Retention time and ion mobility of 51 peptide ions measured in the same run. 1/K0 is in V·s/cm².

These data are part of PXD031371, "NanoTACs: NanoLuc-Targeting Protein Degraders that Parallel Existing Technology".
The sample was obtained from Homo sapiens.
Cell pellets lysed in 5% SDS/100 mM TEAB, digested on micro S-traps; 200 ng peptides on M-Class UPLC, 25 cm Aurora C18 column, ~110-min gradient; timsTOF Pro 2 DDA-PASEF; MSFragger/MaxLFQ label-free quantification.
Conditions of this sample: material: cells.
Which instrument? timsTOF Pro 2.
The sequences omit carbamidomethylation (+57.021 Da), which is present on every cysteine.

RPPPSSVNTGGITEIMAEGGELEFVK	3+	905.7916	98.3	0.976
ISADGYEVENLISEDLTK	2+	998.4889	100.8	1.149
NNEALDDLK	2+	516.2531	46.0	0.847
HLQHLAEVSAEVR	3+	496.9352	47.2	0.790
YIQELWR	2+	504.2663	69.1	0.795
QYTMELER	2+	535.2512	52.0	0.893
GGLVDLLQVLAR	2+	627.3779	112.0	0.927
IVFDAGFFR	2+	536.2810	93.7	0.853
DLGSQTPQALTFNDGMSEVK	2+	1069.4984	88.7	1.177
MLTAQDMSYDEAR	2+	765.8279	63.2	0.987
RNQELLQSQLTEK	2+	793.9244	48.3	1.005
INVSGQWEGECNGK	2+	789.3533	54.5	0.990
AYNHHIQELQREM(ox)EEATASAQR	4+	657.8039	41.0	0.850
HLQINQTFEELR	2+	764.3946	70.4	1.015
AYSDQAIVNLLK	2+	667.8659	91.0	0.963
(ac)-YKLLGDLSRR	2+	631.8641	82.6	0.902
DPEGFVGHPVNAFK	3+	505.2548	67.8	0.818
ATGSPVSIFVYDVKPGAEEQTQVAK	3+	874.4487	87.5	0.971
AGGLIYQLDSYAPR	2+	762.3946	91.1	1.010
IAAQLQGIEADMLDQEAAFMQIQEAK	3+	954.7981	111.7	1.005
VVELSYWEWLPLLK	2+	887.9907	115.4	1.082
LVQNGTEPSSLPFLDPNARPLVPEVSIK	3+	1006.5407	102.1	1.033
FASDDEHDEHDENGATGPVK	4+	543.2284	37.4	0.845
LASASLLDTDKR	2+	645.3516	48.8	0.974
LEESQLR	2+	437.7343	36.8	0.770
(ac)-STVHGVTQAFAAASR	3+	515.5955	70.2	0.826
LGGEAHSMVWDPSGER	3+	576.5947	61.9	0.806
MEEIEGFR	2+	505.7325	58.0	0.822
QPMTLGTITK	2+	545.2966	56.4	0.856
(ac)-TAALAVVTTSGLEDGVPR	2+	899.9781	105.8	1.158
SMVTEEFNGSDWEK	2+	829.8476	77.8	1.013
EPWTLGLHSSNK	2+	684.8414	64.9	0.937
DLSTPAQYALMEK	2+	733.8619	81.5	0.985
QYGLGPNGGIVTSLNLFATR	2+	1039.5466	104.5	1.162
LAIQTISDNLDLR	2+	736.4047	90.6	1.006
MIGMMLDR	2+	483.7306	69.5	0.809
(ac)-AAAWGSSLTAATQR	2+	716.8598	88.0	1.021
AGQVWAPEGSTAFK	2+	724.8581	68.5	0.963
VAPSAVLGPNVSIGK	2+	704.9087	72.5	0.956
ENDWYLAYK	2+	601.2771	75.8	0.902
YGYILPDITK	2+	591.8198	84.7	0.880
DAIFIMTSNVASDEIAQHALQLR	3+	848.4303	105.5	1.062
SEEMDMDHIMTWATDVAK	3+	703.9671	101.2	0.861
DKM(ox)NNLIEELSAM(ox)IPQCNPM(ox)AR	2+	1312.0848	109.9	1.288
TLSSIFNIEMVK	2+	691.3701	98.3	0.961
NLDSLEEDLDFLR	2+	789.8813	106.8	1.017
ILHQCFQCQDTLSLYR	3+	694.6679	85.4	0.886
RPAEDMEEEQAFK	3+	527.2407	45.9	0.764
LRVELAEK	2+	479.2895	41.3	0.827
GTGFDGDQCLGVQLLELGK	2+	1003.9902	101.9	1.113
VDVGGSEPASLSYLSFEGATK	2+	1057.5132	93.1	1.160